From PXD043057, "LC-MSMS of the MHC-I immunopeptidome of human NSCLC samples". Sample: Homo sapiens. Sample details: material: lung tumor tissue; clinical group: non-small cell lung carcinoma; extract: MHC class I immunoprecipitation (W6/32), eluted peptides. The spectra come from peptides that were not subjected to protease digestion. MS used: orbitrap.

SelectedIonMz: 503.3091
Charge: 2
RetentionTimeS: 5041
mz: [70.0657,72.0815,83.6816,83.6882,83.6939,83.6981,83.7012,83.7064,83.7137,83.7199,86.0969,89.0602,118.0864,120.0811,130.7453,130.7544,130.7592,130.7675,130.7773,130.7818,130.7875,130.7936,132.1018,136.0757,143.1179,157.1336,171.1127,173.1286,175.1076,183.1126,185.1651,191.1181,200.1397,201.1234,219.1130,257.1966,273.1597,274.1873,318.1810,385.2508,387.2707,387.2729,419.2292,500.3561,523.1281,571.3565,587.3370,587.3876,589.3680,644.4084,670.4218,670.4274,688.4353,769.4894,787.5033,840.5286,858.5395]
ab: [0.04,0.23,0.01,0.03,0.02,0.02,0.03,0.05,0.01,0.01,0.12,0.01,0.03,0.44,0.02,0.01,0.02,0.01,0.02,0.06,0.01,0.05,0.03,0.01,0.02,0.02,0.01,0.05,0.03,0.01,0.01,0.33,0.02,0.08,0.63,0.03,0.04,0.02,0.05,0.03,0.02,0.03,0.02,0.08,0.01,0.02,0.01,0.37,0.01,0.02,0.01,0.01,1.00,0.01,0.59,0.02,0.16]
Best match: FAVTSILRV
Confidence: 99%
Modifications: none
Elemental formula: C47H80N12O12
Monoisotopic mass: 1004.6019 Da
Share of listed intensity explained: 85%
Bonds covered: 8 of 8
From protein: Immunoglobulin heavy constant alpha 1 (IGHA1, P01876)
Location: 292-300
Observed mass: 1004.604 Da
Residues whose order the peaks leave open: none
Marked peaks: {"immonium V": 72.08, "immonium L/I": 86.10, "y1": 118.09, "immonium F": 120.08, "internal AV-28": 143.12, "internal AV": 171.11, "internal VT-28": 173.13, "internal VT-18": 183.11, "a2": 191.12, "internal VT": 201.12, "b2": 219.11, "y2": 274.19, "b3": 318.18, "y7-18^2": 385.25, "y3": 387.27, "b4": 419.23, "y4": 500.36, "y5": 587.39, "y6-18": 670.43, "y6": 688.44, "y7-18": 769.49, "y7": 787.50, "y8-18": 840.53, "y8": 858.54}